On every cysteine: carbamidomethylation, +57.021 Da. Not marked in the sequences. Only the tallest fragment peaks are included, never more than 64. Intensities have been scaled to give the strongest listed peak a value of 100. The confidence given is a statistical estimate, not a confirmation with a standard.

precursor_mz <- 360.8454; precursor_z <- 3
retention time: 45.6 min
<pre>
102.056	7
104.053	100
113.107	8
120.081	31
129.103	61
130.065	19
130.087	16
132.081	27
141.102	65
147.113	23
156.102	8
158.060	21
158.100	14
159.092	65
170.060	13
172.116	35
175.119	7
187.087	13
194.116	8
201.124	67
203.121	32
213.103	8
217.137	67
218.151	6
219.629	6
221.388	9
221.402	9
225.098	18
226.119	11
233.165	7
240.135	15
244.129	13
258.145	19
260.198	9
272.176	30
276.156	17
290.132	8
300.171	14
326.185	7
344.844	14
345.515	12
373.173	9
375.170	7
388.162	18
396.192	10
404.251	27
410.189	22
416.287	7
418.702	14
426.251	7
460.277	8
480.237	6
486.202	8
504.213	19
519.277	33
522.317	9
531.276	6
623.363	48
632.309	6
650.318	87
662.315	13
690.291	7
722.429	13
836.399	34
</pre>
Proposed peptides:
  MLWMDKEK, probability 99%
Elemental formula: C48H77N11O13S2
Calculated mass: 1079.5144 Da
Precursor error: -0.0 ppm
Explained intensity: 47%
Observed mass: 1079.514 Da
Order not shown by the fragments: M1-L2
Interpreted peaks: imm(E) at 102.056, imm(M) at 104.053, y1-H2O+ at 129.103, y1-NH3+ at 130.087, y1+ at 147.113, imm(W) at 159.092, y3-NH3++ at 194.116, a2+ at 217.137, y2-H2O+ at 258.145, y2+ at 276.156, DKE internal at 373.173, MDK internal at 375.170, y3+ at 404.251, y6-NH3++ at 410.189, y6++ at 418.702, MDKE internal at 504.213, y4+ at 519.277, y5-H2O+ at 632.309, y5+ at 650.318, y6+ at 836.399

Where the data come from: Sampled organism(s): Homo sapiens. Conditions of this sample: material: kidney tissue; method: LC-MS/MS, Q Exactive HF. Proteolytic enzyme: trypsin. The technique used to fragment the peptides was HCD.